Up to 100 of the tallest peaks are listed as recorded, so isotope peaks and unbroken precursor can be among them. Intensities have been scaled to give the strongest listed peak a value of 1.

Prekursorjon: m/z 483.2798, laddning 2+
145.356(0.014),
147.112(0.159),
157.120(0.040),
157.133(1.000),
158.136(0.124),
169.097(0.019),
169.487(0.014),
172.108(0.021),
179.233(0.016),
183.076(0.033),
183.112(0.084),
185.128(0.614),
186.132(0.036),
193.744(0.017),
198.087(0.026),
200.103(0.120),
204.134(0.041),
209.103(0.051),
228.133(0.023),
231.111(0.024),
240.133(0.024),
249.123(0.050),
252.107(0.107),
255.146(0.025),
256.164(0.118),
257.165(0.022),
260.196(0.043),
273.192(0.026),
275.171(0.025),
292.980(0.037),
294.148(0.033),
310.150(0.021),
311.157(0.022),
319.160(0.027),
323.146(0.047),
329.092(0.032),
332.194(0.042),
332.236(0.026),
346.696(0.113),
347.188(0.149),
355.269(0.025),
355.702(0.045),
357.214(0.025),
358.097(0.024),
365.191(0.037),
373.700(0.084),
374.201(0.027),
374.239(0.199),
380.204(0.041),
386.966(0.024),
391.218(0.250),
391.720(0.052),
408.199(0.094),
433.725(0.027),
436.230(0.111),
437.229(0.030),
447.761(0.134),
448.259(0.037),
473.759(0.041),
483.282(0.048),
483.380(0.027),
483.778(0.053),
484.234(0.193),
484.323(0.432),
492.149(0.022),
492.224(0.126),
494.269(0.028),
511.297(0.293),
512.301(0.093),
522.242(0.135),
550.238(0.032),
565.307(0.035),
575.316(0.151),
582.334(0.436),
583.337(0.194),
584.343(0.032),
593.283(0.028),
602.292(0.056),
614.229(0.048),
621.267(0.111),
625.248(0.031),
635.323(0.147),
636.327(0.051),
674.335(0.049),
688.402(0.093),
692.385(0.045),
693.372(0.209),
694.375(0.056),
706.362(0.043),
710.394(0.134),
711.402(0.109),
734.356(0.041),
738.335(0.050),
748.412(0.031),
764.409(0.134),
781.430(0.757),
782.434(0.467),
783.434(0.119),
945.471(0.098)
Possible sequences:
1. ALAQAHNLK | 99%
Theoretical neutral mass: 964.5454 Da
Mass error: -0.4 ppm
Share of listed intensity explained: 68%
Explained peaks: 157.133: a2, 781.430: y7, 185.128: b2, 782.434: y7 iso1, 582.334: y5, 511.297: y4, 391.218: y7 2+, 693.372: y6-NH3, 374.239: y3, 583.337: y5 iso1, 147.112: y1, 347.188: y6-NH3 2+, 710.394: y6, 764.409: y7-NH3, 447.761: y8 2+, 158.136: a2 iso1, 200.103: internal-AQ, 783.434: y7 iso2, 256.164: b3, 436.230: internal-AHNL, 711.402: y6 iso1, 252.107: internal-HN, 408.199: internal-AQAH, 512.301: y4 iso1, 694.375: y6-NH3 iso1, 391.720: y7 2+ iso1, 209.103: internal-AH, 483.282: precursor 2+, 323.146: internal-AHN, 355.702: y6 2+, 260.196: y2, 706.362: b7, 365.191: internal-HNL, 448.259: y8 2+ iso1, 186.132: b2 iso1, 565.307: y5-NH3, 584.343: y5 iso2, 437.229: internal-AHNL iso1, 494.269: y4-NH3, 357.214: y3-NH3, 228.133: internal-NL, 172.108: internal-AQ-CO
Likely interfering peptide: GM(ox)GHSQVIEC(cam)GAGK [z=3] - 204.134: y2, 275.171: y3, 332.194: y4, 492.224: y5, 621.267: y6

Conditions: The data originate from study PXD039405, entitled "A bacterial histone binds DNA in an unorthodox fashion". The sample: organism: Bdellovibrio bacteriovorus; material: cells; extract: whole cell extract; method: Q Exactive, HCD, 120 min gradient. Digestion protease: trypsin. MS/MS fragmentation: HCD.